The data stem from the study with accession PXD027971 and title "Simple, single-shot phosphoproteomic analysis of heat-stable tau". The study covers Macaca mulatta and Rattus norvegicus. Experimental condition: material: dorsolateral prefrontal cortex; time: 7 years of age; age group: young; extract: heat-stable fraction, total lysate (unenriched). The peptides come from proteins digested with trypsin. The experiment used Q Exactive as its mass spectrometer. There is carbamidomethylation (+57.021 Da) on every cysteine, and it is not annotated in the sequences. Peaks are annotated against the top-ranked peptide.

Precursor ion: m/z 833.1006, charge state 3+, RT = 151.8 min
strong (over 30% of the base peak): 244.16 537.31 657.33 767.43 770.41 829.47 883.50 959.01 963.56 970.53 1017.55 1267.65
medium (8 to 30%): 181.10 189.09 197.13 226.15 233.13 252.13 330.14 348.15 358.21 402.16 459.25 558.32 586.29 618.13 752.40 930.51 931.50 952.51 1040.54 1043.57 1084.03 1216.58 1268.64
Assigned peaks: 244.16 (y2) | 358.21 (y3) | 459.25 (y4) | 558.32 (y5) | 829.47 (y8) | 930.51 (y9) | 1017.55 (y10) | 1267.65 (y12) | 586.29 (b5) | 657.33 (b6) | 770.41 (b7) | 883.50 (b8) | 970.53 (b9) | 226.15 (y2-H2O) | 752.40 (b7-H2O) | 952.51 (b9-H2O) | 189.09 (int. ST) | 330.14 (int. SPY-H2O) | 348.15 (int. SPY)
Candidates:
1. HYTIAALLSPYSYSTTAVVTNPK (prob. 99%)
Chemical formula: C115H177N27O35; Calculated monoisotopic mass: 2496.2900 Da; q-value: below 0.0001; Precursor neutral mass: 2496.280 Da; Residues whose order the peaks leave open: H1-A5, P10-Y11, S12-Y13, T16-V18, P22-K23